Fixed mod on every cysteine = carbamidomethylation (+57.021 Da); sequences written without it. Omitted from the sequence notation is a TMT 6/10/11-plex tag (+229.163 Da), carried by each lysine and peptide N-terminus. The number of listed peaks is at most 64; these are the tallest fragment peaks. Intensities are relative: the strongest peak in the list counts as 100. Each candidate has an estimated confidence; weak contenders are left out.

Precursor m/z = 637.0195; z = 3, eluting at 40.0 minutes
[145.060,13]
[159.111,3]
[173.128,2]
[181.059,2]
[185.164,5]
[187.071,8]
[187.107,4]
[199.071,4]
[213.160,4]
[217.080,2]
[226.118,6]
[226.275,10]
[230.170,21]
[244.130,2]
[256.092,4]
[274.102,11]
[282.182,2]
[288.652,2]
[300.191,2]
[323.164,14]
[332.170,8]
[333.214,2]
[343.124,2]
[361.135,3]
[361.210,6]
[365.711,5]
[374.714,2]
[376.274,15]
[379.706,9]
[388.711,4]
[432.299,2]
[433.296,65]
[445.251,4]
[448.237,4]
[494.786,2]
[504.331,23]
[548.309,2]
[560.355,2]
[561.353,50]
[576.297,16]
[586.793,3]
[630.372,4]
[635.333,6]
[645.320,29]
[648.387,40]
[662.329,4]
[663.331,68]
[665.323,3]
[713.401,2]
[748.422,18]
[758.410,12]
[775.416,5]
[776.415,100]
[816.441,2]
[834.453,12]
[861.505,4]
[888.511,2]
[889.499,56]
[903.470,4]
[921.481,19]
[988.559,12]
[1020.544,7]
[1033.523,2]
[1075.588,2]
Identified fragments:
776.415 → b5
663.331 → b4
433.296 → y2
889.499 → b6
561.353 → y4
648.387 → y5
645.320 → b4-H2O
504.331 → y3
230.170 → cleaved tag
921.481 → y8
748.422 → a5
576.297 → b3
376.274 → y1
145.060 → int SG
834.453 → y7
758.410 → b5-H2O
988.559 → b7
274.102 → int SGE
187.071 → int GE
1020.544 → y9
635.333 → a4
226.118 → int VSG-H2O
361.210 → b1
185.164 → int IV-CO
256.092 → int SGE-H2O
630.372 → y5-H2O
861.505 → a6
187.107 → int VS
903.470 → y8-H2O
213.160 → int IV
445.251 → y12³⁺
448.237 → b2
199.071 → int ES-H2O
159.111 → int VS-CO
361.135 → int SGES
816.441 → y7-H2O
282.182 → int IVS-H2O
217.080 → int ES
1075.588 → b8
333.214 → a1
300.191 → int IVS
548.309 → a3
244.130 → int VSG
Interpretation: MSQSIIVSGESGAGK
Confidence: 99%
Mods: only the fixed ones
Elemental formula: C75[13C]8H143N19[15N]2O27S
Calculated mass: 1908.0392 Da
Error: -1.3 ppm
From protein: Unconventional myosin-VI (MYO6, Q9UM54)
Protein positions: 143-157
Species: Homo sapiens

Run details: Derived from Homo sapiens. Conditions of this sample: strain: SaOS-2; material: osteosarcoma cells; tmt mix: MST4 overexpression and empty vector control, three replicates each. Cleavage enzyme: trypsin. Fragment spectra were generated by HCD and measured on Orbitrap Fusion.